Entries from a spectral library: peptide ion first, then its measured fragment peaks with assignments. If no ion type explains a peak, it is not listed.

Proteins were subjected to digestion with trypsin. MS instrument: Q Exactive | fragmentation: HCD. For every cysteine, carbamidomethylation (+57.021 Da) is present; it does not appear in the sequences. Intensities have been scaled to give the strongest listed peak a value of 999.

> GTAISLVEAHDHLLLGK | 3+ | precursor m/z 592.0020
185.128	168	int(AI)
186.124	209	y2-H2O
187.108	110	y2-NH3
201.124	644	int(IS)
204.134	719	y2
212.103	999	b3-H2O
229.118	229	int(VE)
230.114	159	b3
253.094	112	int(HD)
254.151	151	int(AIS-H2O)
272.161	123	int(AIS)
300.159	78	int(VEA)
300.193	127	y3-NH3
317.220	500	y3
366.177	135	int(DHL)
430.304	247	y4
466.770	122	y8++
479.262	136	int(DHLL)
502.285	143	y9++
557.805	63	y10-H2O++
566.811	64	y10++
616.341	231	y11++
672.892	63	y12++
680.441	297	y6
716.399	130	y13++
795.476	217	y7
932.533	289	y8
1003.567	247	y9
1115.586	310	y10-NH3
1132.610	255	y10
1231.682	166	y11
ID confidence: 99%

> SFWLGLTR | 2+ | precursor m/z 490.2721
207.113	999	a2
215.139	19	int(LT)
235.108	104	b2
259.140	180	y2-NH3
276.167	67	y2
300.172	23	int(WL)
357.192	66	int(WLG)
389.251	58	y3
421.186	16	b3
429.245	83	y4-NH3
446.272	794	y4
542.331	67	y5-NH3
559.357	792	y5
728.405	56	y6-NH3
745.435	785	y6
ID confidence: 99%

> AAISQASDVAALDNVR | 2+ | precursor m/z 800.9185
185.128	50	int(AI)
200.103	89	int(QA)
201.124	306	int(IS)
214.119	73	int(NV)
216.098	391	int(SQ)
256.166	96	b3
269.125	100	int(SQA-H2O)
287.135	124	int(SQA)
343.198	89	b4
371.200	93	y3-NH3
388.230	774	y3
486.237	79	y4-NH3
503.256	254	y4
616.347	102	y5
687.379	479	y6
758.418	820	y7
857.482	904	y8
972.515	251	y9
1059.544	922	y10
1130.582	999	y11
1258.645	124	y12
1345.678	400	y13
ID confidence: 99%

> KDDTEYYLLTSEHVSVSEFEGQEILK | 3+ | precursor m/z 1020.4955
186.088	164	int(GQ)
187.072	67	int(EG)
197.128	124	int(LT-H2O)
215.141	70	int(LT)
226.120	125	b2-H2O
244.130	135	b2
258.110	180	int(QE)
260.197	384	y2
267.111	83	int(EH)
315.131	156	int(EGQ)
359.159	146	b3
373.282	147	y3
502.326	159	y4
589.249	123	b5
687.407	411	y6
752.309	102	b6
789.354	141	b13-H2O++
798.367	160	b13++
891.428	115	b15++
915.374	206	b7
963.519	181	y8
1028.468	438	b8
1141.545	200	b9
1179.594	510	y10
1242.592	361	b10
1365.693	999	y12
1440.662	195	b12-H2O
1464.754	211	y13
ID confidence: 99%

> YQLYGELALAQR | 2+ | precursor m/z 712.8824
185.129	44	int(LA)
200.103	44	int(AQ)
275.103	233	b2-NH3
286.150	45	y2-NH3
292.130	999	b2
300.156	83	int(GEL)
350.133	72	int(YGE)
371.193	77	int(GELA)
374.214	54	y3
405.213	216	b3
487.300	73	y4
558.337	233	y5
671.422	256	y6
800.468	65	y7
857.486	908	y8
1020.550	809	y9
1133.631	881	y10
1244.664	140	y11-NH3
ID confidence: 99%

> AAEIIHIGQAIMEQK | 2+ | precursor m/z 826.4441
257.162	102	y2-H2O
258.145	475	y2-NH3
272.125	999	b3
314.171	87	int(AEI)
357.215	109	a4
385.208	420	b4
386.205	353	y3-H2O
404.211	92	y3
498.289	85	b5
535.252	253	y4
635.353	486	b6
719.377	83	y6
748.431	255	b7
904.458	440	y8
1004.549	274	b10
1017.530	238	y9
1117.649	98	b11
1154.597	313	y10
ID confidence: 99%